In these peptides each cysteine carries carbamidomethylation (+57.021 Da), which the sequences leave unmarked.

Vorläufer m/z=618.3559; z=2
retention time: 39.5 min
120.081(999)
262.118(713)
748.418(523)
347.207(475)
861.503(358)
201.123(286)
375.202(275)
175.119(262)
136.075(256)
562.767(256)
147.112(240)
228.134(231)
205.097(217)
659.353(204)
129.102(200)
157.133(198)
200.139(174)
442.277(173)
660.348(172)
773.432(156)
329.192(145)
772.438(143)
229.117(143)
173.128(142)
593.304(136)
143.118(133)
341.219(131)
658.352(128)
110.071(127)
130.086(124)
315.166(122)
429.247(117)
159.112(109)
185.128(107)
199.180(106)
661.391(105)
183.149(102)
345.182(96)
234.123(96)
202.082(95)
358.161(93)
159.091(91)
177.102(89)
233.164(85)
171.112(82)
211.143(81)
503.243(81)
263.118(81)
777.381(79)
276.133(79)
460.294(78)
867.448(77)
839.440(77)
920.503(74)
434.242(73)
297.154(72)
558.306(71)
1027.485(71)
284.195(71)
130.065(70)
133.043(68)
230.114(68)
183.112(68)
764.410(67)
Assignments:
147.112 → y1
661.391 → y6
748.418 → y7
861.503 → y8
205.097 → b2
262.118 → b3
375.202 → b4
129.102 → y1-H2O
130.086 → y1-NH3
658.352 → b7-H2O
177.102 → a2
234.123 → a3
347.207 → a4
228.134 → internal-GGL
284.195 → internal-GLI
297.154 → internal-SNL-H2O
315.166 → internal-SNL
341.219 → internal-GGLI
120.081 → imm F
Top candidate: FGGLISTSNLVK
Probability: 99%
Not ruled out: none close
Modified residues: none | Precursor mass error: +4.1 ppm | Bonds covered: 6 of 11 | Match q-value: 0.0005 | Neutral mass: 1234.697 Da | Residues the ladder does not order: F1-G2, T7-V11

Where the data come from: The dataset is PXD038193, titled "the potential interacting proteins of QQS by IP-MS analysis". The analysed material came from Arabidopsis thaliana. Recorded for this sample: material: anthers; time: flower stage 12-15; genotype: QQS overexpression (35S:QQS-Flag); extract: anti-FLAG immunoprecipitation. The digestion used trypsin. For these measurements the instrument was LTQ and fragmentation was done by HCD.